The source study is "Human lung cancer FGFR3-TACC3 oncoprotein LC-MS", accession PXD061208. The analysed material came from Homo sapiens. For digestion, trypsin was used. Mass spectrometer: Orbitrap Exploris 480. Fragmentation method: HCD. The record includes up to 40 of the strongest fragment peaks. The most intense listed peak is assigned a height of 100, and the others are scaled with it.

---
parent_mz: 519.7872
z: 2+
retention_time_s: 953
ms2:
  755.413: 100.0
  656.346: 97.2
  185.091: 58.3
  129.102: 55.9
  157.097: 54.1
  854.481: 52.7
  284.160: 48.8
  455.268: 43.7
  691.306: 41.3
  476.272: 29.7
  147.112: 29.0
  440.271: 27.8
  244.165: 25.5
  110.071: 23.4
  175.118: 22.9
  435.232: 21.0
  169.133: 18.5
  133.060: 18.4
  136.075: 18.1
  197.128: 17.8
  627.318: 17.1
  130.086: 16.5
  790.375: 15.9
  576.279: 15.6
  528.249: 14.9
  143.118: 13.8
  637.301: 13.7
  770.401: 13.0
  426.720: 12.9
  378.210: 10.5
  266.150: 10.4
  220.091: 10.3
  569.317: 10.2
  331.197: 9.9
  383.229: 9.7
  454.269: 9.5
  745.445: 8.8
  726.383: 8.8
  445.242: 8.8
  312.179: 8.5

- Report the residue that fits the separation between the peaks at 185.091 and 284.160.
  The difference is 99.069, which corresponds to valine (V), residue mass 99.068.

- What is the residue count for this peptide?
  9 residues.

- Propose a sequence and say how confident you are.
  {"SPVVSEHRK": "almost certain"}

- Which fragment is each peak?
  110.071 [imm(H)], 129.102 [y1-H2O], 130.086 [y1-NH3], 147.112 [y1], 157.097 [a2], 169.133 [int. PV-CO], 185.091 [b2], 197.128 [int. PV], 266.150 [b3-H2O], 284.160 [b3], 378.210 [y6++], 383.229 [b4], 440.271 [y3], 476.272 [y8++], 569.317 [y4], 656.346 [y5], 755.413 [y6], 854.481 [y7]

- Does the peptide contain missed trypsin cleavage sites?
  It contains 1, located after R8.

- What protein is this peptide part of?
  Ataxin-2 (ATXN2, Q99700), residues 784 to 792.